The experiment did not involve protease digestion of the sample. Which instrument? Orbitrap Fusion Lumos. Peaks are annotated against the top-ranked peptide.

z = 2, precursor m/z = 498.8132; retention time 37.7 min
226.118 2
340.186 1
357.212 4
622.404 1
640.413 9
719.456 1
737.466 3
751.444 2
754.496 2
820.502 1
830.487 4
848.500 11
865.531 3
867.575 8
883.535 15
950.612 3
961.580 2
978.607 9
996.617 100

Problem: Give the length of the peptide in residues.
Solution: 8 residues.

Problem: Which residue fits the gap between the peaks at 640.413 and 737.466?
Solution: A gap of 97.053 fits proline (P), residue mass 97.053.

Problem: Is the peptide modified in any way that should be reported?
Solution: No, none.

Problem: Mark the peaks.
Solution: 357.212 -> y(3) | 754.496 -> y(6) | 867.575 -> y(7) | 640.413 -> b(5) | 737.466 -> b(6) | 865.531 -> b(7) | 340.186 -> y(3)-NH3 | 622.404 -> b(5)-H2O | 719.456 -> b(6)-H2O | 848.500 -> b(7)-NH3 | 996.617 -> precursor

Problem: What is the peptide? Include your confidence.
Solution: ELRLKPQL
Certainty: firm
Alternative assignments: n/a

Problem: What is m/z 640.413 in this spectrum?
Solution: m/z 640.413 is identified as b(5), representing the first 5 residues (ELRLK), charge 1+.

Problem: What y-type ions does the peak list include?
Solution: y3, y6 and y7.

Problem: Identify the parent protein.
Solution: ATP-dependent RNA helicase DDX19A (DDX19A, Q9NUU7), residues 95 to 102; it is shared, with other genes numbering 1.

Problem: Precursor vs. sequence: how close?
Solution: A theoretical m/z of 498.8137 puts the error at -0.9 ppm.